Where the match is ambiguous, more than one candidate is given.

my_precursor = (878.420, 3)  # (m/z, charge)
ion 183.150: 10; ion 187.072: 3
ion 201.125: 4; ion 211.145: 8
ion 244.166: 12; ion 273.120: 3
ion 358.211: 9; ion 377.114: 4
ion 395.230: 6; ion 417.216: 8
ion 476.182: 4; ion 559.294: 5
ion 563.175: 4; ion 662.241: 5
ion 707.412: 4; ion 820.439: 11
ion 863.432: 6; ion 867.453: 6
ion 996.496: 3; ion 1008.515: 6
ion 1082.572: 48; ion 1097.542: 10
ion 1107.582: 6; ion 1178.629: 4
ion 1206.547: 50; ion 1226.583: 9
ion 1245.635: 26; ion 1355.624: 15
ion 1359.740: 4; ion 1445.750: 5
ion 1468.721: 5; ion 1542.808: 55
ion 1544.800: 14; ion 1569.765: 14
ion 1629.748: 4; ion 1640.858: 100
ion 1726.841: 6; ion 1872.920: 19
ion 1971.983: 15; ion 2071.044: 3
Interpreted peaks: 244.166 [y2+ +PK], 358.211 [y3+ +N], 707.412 [y6+ +HIV], 867.453 [y7+ +C(cam)], 996.496 [y8+ +E], 1097.542 [y9+ +T], 1226.583 [y10+ +E], 1355.624 [y11+ +E], 1468.721 [y12+ +L], 1569.765 [y13+ +T], 863.432 [y15++ +GV], 1872.920 [y16+ +F], 1971.983 [y17+ +V], 2071.044 [y18+ +V], 187.072 [b2+ +AD], 563.175 [b5+ +SC(cam)E], 662.241 [b6+ +V], 377.114 [internal SC(cam)E], 476.182 [internal SC(cam)EV]
What it could be: {"ADSC(cam)EVVFGVTLEETEC(cam)HIVNPK": "90%"}
Modified residues: carbamidomethylation on C4 and carbamidomethylation on C17 | Protein match: Alpha-2-HS-glycoprotein 1 precursor (ahsg1, A0A8M1PKY8) | Order not shown by the fragments: A1-D2, S3-E5, G9-V10, H18-V20, P22-K23

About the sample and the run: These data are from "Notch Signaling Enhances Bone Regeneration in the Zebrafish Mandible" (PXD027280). The sample was taken from Danio rerio. Conditions of this sample: material: regenerating mandible tissue. Digest: trypsin. MS/MS acquired on Q Exactive HF. Charge deconvolution was applied to those fragments whose charge was readable.